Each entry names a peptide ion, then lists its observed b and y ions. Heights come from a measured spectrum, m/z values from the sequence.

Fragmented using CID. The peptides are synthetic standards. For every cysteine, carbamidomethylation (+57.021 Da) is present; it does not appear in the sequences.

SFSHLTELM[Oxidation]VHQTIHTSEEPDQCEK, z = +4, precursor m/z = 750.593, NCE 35
235.108	35	b2
276.155	27	y2
322.140	17	b3
337.169	28	b6(2+)
340.139	18	y5(2+)
388.666	128	y6(2+)
433.545	27	b11(3+)
436.186	108	y3
453.187	48	y7(2+)
458.232	62	b8(2+)
459.199	74	b4
476.231	72	b12(3+)
491.549	96	y12(3+)
517.708	153	y8(2+)
525.232	51	y13(3+)
547.608	215	b14(3+)
561.224	31	y9(2+)
564.245	300	y4
572.283	395	b5
581.284	68	b10(2+)
593.294	269	b15(3+)
611.748	105	y10(2+)
626.977	255	b16(3+)
646.627	175	y16(3+)
655.988	153	b17(3+)
673.330	144	b6
679.272	146	y5
680.278	309	y11(2+)
695.639	102	y17(3+)
699.002	267	b18(3+)
733.333	999	y18(3+)
764.367	34	b13(2+)
774.367	82	b20(3+)
776.324	715	y6
776.347	715	y19(3+)
787.344	104	y13(2+)
802.373	95	b7
810.030	228	y20(3+)
812.709	389	b21(3+)
820.909	169	b14(2+)
847.725	229	y21(3+)
851.373	74	y14(2+)
855.396	69	b22(3+)
889.438	370	b15(2+)
893.411	132	y22(3+)
905.367	253	y7
915.457	117	b8
919.902	147	y15(2+)
922.422	313	y23(3+)
939.962	148	b16(2+)
969.437	67	y16(2+)
971.445	103	y24(3+)
1034.410	158	y8
1042.954	45	y17(2+)
1047.999	39	b18(2+)
1062.492	118	b9
1099.496	54	y18(2+)
1112.521	157	b19(2+)
1121.442	221	y9
1161.561	80	b10
1214.541	39	y20(2+)
1218.560	16	b21(2+)
1222.489	86	y10
1282.590	8	b22(2+)
1359.548	8	y11
1362.605	17	b23(2+)
1573.680	5	y13
1640.810	5	b14

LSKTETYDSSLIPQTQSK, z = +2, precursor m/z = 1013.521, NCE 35
329.218	5	b3
362.203	9	y3
430.266	6	b4
463.251	43	y4
501.285	1	y9(2+)
513.243	1	b9(2+)
559.309	12	b5
591.310	9	y5
602.314	2	y11(2+)
613.301	2	b11(2+)
660.356	18	b6
669.843	2	b12(2+)
683.846	1	y12(2+)
688.362	999	y6
718.369	5	b13(2+)
734.370	1	y13(2+)
782.399	3	b14(2+)
801.446	123	y7
823.420	55	b7
849.415	6	y15(2+)
896.952	5	b16(2+)
913.463	72	y16(2+)
914.531	35	y8
938.447	109	b8
940.468	18	b17(2+)
956.979	15	y17(2+)
1001.563	34	y9
1025.479	14	b9
1088.595	129	y10
1112.511	23	b10
1203.622	79	y11
1225.595	85	b11
1338.679	752	b12
1366.685	50	y12
1435.731	6	b13
1467.733	44	y13
1563.790	18	b14
1596.775	25	y14
1664.838	8	b15
1697.823	27	y15
1792.896	11	b16
1825.918	1	y16
1879.928	2	b17

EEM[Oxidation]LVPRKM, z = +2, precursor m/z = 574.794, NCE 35
259.092	37	b2
266.157	6	y4(2+)
278.153	23	y2
315.691	4	y5(2+)
372.233	28	y6(2+)
406.128	54	b3
434.254	32	y3
436.221	22	b7(2+)
445.751	244	y7(2+)
500.268	107	b8(2+)
510.272	292	y8(2+)
519.212	106	b4
531.307	999	y4
618.280	121	b5
630.376	213	y5
715.333	5	b6
743.460	105	y6
871.434	37	b7
890.495	33	y7
999.529	17	b8
1019.538	3	y8